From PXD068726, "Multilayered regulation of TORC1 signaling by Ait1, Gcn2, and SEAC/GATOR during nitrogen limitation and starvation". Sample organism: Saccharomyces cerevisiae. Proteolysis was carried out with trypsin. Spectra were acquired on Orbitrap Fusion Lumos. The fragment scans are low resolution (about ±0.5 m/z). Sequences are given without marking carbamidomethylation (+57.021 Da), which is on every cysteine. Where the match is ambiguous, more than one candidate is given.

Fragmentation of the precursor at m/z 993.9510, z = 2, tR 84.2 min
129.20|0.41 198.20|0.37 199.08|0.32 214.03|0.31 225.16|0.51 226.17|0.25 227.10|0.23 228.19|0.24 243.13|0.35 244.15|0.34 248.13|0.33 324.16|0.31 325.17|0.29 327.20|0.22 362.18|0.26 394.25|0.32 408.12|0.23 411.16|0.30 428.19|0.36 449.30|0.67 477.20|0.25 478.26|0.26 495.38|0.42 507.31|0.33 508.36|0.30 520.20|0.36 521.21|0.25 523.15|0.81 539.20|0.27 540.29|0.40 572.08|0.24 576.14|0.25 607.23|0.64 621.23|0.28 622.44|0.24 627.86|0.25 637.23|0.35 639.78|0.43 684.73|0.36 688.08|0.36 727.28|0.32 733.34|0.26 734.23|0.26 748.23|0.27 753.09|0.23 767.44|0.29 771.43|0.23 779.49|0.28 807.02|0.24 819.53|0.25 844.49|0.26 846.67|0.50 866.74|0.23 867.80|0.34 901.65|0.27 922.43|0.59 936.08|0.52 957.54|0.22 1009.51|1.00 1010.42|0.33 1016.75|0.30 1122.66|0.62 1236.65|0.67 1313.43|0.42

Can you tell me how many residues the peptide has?
Number of residues: 18.

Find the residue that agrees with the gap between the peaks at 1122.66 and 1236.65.
The two peaks differ by 113.99; this matches asparagine (N), residue mass 114.04.

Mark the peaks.
y_2 +TK 248.13 | y_3 +N 362.18 | y_4 +S 449.30 | y_5 +A 520.20 | y_6 +S 607.23 | y_9 +SNN 922.43 | y_10 +S 1009.51 | y_11 +L 1122.66 | y_12 +N 1236.65 | b_2 +QN 243.13 | y_1-H2O 129.20 | b_2-H2O 225.16 | b_3-H2O 324.16 | b_4-H3PO4 411.16 | b_5-H3PO4 540.29 | b_5-NH3 621.23 | b_6-H2O 733.34 | b_7-H3PO4 767.44 | y_10 iso1 1010.42

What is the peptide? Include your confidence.
QNVS[Phospho]ELNLSSNNSASNTK
Probability correct: 99%
Close rivals: none

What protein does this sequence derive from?
UBX domain-containing protein 6 (UBX6, P47049), residues 366 to 383.

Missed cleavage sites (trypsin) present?
Zero missed sites.

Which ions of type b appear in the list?
b2.

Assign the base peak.
Peak m/z 1009.51 -> y_10: the last 10 residues (SSNNSASNTK), charge 1+.